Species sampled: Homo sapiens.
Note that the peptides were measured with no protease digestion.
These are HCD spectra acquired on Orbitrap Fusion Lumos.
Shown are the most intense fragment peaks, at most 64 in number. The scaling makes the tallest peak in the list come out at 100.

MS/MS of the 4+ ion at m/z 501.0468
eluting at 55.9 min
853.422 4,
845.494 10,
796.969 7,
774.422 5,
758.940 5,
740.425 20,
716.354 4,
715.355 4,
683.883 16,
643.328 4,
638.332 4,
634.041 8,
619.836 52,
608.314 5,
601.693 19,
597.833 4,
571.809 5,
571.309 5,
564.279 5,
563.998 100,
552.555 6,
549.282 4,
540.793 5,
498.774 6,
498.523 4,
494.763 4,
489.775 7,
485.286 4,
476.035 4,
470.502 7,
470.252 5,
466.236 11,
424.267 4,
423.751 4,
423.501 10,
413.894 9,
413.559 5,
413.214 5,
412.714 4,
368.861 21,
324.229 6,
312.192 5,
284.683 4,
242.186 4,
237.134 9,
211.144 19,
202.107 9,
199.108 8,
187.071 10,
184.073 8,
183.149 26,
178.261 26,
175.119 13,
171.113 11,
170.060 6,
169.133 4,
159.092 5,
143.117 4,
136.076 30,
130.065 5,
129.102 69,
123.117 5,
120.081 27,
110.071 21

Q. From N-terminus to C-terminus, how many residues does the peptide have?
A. It has 18 residues.

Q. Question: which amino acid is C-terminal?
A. R, that is, arginine.

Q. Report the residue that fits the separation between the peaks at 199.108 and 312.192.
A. Subtraction gives 113.084, which matches the residue mass of leucine or isoleucine (L/I) (113.084).

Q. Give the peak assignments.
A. 175.12 = y1 +R; 489.78 = y9 2+; 571.31 = y10 2+ +Y; 619.84 = y11 2+ +P; 413.56 = y11 3+; 683.88 = y12 2+ +K; 740.43 = y13 2+ +I; 796.97 = y14 2+ +L; 845.49 = y15 2+ +P; 564.00 = y15 3+; 601.69 = y16 3+ +L; 634.04 = y17 3+ +P; 199.11 = b2 +TP; 312.19 = b3 +L; 466.24 = y4-H2O; 171.11 = a2; 183.15 = internal PL-CO; 211.14 = internal PL; 242.19 = internal IK; 324.23 = internal LPL; 424.27 = internal GPRL; 136.08 = immonium Y; 571.81 = y10 2+ isotope

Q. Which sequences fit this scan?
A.
1) TPLPLIKPYAGPRLPPDR, high